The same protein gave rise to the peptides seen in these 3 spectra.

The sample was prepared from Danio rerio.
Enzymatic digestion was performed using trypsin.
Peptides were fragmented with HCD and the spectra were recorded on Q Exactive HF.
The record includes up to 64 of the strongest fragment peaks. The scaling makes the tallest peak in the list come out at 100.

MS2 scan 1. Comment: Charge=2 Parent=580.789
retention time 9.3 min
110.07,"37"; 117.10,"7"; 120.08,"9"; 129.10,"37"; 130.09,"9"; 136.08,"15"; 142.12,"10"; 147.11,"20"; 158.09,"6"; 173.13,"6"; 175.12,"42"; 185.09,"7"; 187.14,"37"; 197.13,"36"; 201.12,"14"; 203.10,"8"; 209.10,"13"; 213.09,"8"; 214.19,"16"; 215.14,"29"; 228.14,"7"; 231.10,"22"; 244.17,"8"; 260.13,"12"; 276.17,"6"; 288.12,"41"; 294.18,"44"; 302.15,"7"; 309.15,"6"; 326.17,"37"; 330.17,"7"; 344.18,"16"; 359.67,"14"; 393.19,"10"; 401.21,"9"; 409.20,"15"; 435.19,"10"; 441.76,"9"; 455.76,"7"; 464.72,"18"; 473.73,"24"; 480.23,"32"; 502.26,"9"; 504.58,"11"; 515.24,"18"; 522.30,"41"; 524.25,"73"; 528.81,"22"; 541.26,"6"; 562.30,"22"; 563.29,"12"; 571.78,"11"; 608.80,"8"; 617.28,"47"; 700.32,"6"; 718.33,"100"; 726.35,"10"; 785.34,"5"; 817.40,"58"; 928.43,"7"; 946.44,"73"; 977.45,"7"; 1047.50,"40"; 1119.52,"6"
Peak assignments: imm(H) 110.07, y1-NH3 158.09, int. VT-CO 173.13, y1 175.12, a2 187.14, b2-H2O 197.13, int. VT 201.12, int. TE-CO 203.10, int. TE-H2O 213.09, b2 215.14, int. TE 231.10, y5 2+ 309.15, b3-H2O 326.17, int. TEV 330.17, b3 344.18, y6 2+ 359.67, y3 393.19, y7 2+ 409.20, y8-H2O 2+ 464.72, y8 2+ 473.73, y4 480.23, y9-H2O 2+ 515.24, y9 2+ 524.25, p-H2O 2+ 571.78, y5 617.28, y6-H2O 700.32, y6 718.33, y7 817.40, y8-H2O 928.43, y8 946.44, y9 1047.50
Proposed peptide: ITEVTHSSMR, very high

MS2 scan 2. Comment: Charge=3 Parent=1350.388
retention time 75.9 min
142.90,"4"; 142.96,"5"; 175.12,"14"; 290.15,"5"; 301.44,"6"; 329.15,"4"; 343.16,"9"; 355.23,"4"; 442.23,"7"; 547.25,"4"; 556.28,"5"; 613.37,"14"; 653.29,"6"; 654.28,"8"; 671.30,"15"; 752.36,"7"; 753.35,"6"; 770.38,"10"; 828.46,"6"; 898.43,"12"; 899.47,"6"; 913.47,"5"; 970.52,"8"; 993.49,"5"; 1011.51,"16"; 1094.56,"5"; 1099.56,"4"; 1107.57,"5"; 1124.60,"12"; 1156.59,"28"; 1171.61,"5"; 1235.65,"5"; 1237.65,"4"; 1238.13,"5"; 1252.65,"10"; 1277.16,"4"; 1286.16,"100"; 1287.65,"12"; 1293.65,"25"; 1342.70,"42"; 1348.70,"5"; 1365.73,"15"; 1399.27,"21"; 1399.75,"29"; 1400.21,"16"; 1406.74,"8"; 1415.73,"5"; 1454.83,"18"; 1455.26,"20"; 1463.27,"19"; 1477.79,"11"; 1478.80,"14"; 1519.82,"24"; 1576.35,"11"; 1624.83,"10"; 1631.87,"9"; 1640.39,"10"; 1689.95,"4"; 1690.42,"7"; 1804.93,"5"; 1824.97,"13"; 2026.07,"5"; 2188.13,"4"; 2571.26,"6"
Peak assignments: y1 175.12, y2 290.15, int. DVN 329.15, b4 343.16, int. QLL 355.23, b5 442.23, int. PNTAY 547.25, b6 556.28, y5 613.37, b7-H2O 653.29, b7-NH3 654.28, b7 671.30, b8-H2O 752.36, b8-NH3 753.35, b8 770.38, y7 828.46, b9 898.43, y9 970.52, b10-H2O 993.49, b10 1011.51, y20 2+ 1094.56, y10 1099.56, b11-NH3 1107.57, b11 1124.60, y11 1156.59, y22-H2O 2+ 1171.61, b12-NH3 1235.65, y23 2+ 1237.65, b12 1252.65, y24-H2O 2+ 1277.16, y24 2+ 1286.16, y12 1293.65, y25 2+ 1342.70, b13-NH3 1348.70, b13 1365.73, y26 2+ 1399.27, y13 1406.74, y27 2+ 1463.27, y14 1477.79, b14 1478.80, y28 2+ 1519.82, y29 2+ 1576.35, y15 1624.83, y30-NH3 2+ 1631.87, y30 2+ 1640.39, y31 2+ 1689.95, y17 1824.97, y20 2188.13
Proposed peptide: VGADVNDVQLLQLLPNTAYSISLFALHGEAASQPLIDR, very high

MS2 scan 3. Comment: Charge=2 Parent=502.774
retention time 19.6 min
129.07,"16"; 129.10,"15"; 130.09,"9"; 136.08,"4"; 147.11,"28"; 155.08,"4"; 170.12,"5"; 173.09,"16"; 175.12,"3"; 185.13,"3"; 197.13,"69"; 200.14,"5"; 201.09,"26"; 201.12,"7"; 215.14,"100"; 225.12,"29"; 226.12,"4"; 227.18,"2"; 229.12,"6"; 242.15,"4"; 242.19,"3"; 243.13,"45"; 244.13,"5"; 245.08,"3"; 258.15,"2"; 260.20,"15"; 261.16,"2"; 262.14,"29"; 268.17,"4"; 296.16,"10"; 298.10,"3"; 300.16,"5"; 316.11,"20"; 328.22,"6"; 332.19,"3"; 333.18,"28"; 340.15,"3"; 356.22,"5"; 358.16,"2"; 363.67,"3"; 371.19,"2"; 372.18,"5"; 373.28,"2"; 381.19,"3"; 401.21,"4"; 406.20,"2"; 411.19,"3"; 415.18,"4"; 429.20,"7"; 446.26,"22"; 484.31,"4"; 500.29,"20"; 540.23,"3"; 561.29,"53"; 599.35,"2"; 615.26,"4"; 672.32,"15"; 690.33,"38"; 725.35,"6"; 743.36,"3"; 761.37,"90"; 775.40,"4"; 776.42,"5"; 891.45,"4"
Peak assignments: y1-H2O 129.10, y1-NH3 130.09, imm(Y) 136.08, y1 147.11, a2 215.14, b2-H2O 225.12, b2 243.13, y3-NH3 244.13, y3 261.16, int. VPA 268.17, y4 332.19, b3 406.20, y6 500.29, y7 599.35, y9 891.45
Proposed peptide: IEYVPAAGGK, very high
Another precursor seems to contribute: EIAEDLADK/2 at m/z 502.25, with y2 262.14, y3 333.18, y4 446.26, y5 561.29, y6 690.33, y7 761.37

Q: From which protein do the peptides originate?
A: Collagen alpha-1(XII) chain (col12a1b, A0A8M6YUY1).